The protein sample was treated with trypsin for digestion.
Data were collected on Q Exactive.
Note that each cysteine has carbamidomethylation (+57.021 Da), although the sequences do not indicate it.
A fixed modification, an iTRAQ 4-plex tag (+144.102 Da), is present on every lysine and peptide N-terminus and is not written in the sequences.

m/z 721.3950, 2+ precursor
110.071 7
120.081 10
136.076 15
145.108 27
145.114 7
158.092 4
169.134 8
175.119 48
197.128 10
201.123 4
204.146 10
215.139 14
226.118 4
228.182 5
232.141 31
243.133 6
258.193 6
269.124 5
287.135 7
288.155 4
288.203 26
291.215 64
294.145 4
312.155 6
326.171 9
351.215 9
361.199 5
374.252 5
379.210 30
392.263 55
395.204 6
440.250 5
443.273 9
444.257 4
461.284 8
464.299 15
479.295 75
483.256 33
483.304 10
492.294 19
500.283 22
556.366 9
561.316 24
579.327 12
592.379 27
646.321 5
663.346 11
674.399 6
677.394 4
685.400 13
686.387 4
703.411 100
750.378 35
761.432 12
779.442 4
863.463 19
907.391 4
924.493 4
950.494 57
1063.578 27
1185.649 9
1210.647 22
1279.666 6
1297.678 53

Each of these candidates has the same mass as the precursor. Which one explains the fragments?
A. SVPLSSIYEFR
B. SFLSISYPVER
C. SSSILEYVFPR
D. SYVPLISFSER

SFLSISYPVER, choice B. Matches (b and y ions) = 3 for A, 13 for B, 4 for C and 4 for D.

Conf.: secure, 99%
Peak labels: 950.494 y(8); 175.119 y(1); 750.378 y(6); 483.256 y(4)-17; 232.141 b(1); 379.210 b(2); 1063.578 y(9); 145.108 tag ion; 561.316 b(4)-18; 1210.647 y(10); 500.283 y(4); 492.294 b(3); 863.463 y(7); 464.299 a(3); 136.076 imm. Y; 761.432 b(6)-18; 579.327 b(4); 663.346 y(5); 197.128 int(PV); 120.081 imm. F; 204.146 a(1); 326.171 int(PVE); 351.215 a(2); 169.134 int(PV-28); 287.135 y(2)-17; 674.399 b(5)-18; 361.199 b(2)-18; 646.321 y(5)-17; 779.442 b(6); 158.092 y(1)-17; 201.123 int(LS); 288.155 int(SIS); 924.493 b(7)-18